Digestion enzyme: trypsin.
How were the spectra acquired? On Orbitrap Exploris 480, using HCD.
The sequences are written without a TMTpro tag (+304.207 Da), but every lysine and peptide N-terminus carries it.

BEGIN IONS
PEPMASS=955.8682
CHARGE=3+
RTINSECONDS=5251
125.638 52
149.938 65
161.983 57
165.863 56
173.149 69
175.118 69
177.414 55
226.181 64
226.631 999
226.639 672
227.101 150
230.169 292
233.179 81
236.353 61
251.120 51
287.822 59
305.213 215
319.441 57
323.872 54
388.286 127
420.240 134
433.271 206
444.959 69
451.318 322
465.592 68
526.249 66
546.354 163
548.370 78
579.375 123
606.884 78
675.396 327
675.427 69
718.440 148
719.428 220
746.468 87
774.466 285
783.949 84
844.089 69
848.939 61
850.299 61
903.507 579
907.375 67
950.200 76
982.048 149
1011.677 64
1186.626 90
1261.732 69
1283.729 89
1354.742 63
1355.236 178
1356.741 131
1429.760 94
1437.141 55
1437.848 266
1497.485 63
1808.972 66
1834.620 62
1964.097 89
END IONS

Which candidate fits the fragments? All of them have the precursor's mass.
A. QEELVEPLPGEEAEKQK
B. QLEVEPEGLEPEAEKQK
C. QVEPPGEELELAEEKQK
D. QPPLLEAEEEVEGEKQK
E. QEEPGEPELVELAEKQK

Answer: B, QLEVEPEGLEPEAEKQK. b and y ions matched to peaks: 6 for A, 13 for B, 5 for C, 4 for D and 4 for E.

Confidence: 99%
Labelled peaks: tag ion at 305.213; b1 at 433.271; y1 at 451.318; internal PEGLE at 526.249; b2 at 546.354; y2 at 579.375; b3 at 675.396; y7^2 at 719.428; a4 at 746.468; b4 at 774.466; y8^2 at 783.949; b5 at 903.507; parent-NH3^3 at 950.200; y12^2 at 982.048; y3 at 1011.677; b8 at 1186.626; y7 at 1437.848